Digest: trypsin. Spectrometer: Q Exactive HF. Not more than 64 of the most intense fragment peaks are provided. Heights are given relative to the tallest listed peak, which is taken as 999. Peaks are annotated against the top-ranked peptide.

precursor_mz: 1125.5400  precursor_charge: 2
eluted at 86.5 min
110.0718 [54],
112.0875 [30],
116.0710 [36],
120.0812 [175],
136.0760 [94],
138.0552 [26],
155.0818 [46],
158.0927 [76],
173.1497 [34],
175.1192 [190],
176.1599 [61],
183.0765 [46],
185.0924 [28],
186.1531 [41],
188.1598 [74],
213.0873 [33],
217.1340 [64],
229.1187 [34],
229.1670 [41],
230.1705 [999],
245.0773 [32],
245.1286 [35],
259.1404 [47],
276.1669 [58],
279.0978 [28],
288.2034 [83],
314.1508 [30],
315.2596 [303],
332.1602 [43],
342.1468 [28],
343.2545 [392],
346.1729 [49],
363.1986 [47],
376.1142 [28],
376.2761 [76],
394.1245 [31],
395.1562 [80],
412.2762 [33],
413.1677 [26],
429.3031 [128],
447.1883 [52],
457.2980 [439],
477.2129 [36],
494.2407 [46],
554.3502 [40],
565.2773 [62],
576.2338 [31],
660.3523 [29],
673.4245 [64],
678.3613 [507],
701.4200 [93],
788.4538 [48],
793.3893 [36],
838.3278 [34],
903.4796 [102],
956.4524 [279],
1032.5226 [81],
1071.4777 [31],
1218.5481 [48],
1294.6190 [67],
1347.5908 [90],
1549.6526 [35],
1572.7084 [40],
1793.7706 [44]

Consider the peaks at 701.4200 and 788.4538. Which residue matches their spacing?
Gap: 87.0338 | Match: serine (S) | Residue mass: 87.0320

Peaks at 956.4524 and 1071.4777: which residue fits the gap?
The two peaks differ by 115.0253; this matches aspartate (D), residue mass 115.0269.

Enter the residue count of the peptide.
17 residues long.

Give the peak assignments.
ion	m/z
y1	175.1192
y2	276.1669
y3	363.1986
y4	494.2407
y5	565.2773
y6	678.3613
y7	793.3893
y8	956.4524
y9	1071.4777
y10	1218.5481
y11	1347.5908
y13	1549.6526
y15	1793.7706
b1	343.2545
b2	457.2980
b3	554.3502
b4	701.4200
b5	788.4538
b6	903.4796
b7	1032.5226
b9	1294.6190
b11	1572.7084
y1-NH3	158.0927
y2-NH3	259.1404
y3-NH3	346.1729
y4-NH3	477.2129
y6-H2O	660.3523
a1	315.2596
a2	429.3031
a4	673.4245
int PF-CO	217.1340
int DL	229.1187
int DE	245.0773
int PF	245.1286
int DY	279.0978
int PFS-H2O	314.1508
int PFS	332.1602
int DYD	394.1245
int PFSD	447.1883
int PFSDE	576.2338
imm R-NH3	112.0875
imm F	120.0812
imm Y	136.0760
tag ion	230.1705

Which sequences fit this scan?
1) [TMT6plex]-LNPFSDEFDYDLAMSTR 0.99

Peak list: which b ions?
b1, b2, b3, b4, b5, b6, b7, b9 and b11.

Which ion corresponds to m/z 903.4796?
The peak at m/z 903.4796 is the ion b6, which here means the first 6 residues (LNPFSD), charge 1+.

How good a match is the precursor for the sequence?
The deviation from the calculated m/z of 1125.5329 is +6.3 ppm.

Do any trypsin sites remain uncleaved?
None present.